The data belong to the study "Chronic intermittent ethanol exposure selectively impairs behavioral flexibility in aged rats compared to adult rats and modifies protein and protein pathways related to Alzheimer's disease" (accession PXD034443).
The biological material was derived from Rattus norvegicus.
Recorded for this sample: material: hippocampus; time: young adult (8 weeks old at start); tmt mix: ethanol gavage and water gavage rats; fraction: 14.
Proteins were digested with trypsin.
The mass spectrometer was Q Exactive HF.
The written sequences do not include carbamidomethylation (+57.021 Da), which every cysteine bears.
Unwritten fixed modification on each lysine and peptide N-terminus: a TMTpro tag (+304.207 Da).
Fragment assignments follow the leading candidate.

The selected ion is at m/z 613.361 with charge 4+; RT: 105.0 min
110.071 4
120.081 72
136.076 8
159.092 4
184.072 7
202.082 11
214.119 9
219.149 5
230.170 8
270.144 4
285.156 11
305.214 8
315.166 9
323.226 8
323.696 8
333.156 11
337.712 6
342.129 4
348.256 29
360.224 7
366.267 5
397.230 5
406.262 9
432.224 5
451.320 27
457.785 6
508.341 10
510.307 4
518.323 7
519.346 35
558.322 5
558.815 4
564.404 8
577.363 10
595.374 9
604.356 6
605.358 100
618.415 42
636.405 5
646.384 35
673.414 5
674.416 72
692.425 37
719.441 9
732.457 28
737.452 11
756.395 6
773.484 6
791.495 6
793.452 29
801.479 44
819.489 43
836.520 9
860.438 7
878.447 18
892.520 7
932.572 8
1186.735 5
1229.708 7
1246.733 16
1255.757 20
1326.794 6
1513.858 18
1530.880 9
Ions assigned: none made
Candidate: unidentified